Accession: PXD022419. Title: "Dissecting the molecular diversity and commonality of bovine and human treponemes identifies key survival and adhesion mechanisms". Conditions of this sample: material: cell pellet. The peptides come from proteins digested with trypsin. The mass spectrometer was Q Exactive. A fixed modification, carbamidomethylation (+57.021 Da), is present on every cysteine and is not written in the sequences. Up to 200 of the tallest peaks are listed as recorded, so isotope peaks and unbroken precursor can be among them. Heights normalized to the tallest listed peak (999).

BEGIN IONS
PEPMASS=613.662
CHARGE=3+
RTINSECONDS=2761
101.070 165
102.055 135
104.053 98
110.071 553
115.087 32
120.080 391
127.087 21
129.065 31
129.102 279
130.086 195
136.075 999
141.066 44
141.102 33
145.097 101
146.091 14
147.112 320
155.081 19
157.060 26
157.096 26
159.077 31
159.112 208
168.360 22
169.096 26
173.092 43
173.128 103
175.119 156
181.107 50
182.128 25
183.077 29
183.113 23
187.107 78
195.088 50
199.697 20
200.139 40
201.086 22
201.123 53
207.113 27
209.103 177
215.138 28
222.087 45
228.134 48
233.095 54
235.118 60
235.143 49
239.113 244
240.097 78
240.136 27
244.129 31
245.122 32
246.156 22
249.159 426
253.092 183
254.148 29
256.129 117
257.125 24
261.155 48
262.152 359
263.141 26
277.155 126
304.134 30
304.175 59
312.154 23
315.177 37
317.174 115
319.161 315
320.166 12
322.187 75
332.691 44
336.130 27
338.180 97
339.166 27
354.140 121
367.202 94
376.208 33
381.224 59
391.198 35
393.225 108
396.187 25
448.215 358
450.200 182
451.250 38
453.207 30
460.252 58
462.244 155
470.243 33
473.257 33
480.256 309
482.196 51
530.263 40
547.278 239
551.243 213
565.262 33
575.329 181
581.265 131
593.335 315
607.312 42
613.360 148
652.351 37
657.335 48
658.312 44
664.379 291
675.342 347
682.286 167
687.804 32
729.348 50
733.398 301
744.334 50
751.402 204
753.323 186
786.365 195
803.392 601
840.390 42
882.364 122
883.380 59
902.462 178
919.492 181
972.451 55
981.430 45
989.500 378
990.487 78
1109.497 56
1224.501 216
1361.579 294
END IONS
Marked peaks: imm(Q) = 101.070 | imm(E) = 102.055 | imm(H) = 110.071 | VG-CO internal = 129.102 | AS-H2O internal = 141.066 | VG internal = 157.096 | AS internal = 159.077 | SV-CO internal = 159.112 | SV-H2O internal = 169.096 | SI-CO internal = 173.128 | y1 = 175.119 | a2 = 181.107 | SI-H2O internal = 183.113 | SV internal = 187.107 | VQ-CO internal = 200.139 | SI internal = 201.123 | b2 = 209.103 | VQ internal = 228.134 | y2-NH3 = 245.122 | QQ internal = 257.125 | y2 = 262.152 | b3-H2O = 304.175 | b3 = 322.187 | b7^2 = 332.691 | y6^2 = 338.180 | b8-H2O^2 = 367.202 | b8^2 = 376.208 | y3 = 391.198 | b4 = 393.225 | y4 = 448.215 | b10-H2O^2 = 460.252 | b5-H2O = 462.244 | b5 = 480.256 | y5-NH3 = 530.263 | y5 = 547.278 | b6-H2O = 575.329 | b6 = 593.335 | y6-H2O = 657.335 | y6-NH3 = 658.312 | b7 = 664.379 | y6 = 675.342 | b8-H2O = 733.398 | b8 = 751.402 | y7-NH3 = 786.365 | y7 = 803.392 | y8 = 902.462 | b10-H2O = 919.492 | y9 = 989.500
Top hit: HALASIASVSVQQVGESR (prob. 99%)
PTMs: none
Chemical formula: C77H131N25O27
Calculated monoisotopic mass: 1837.9646 Da
Explained intensity: 51%
Order not fixed by the main ion series: H1-A2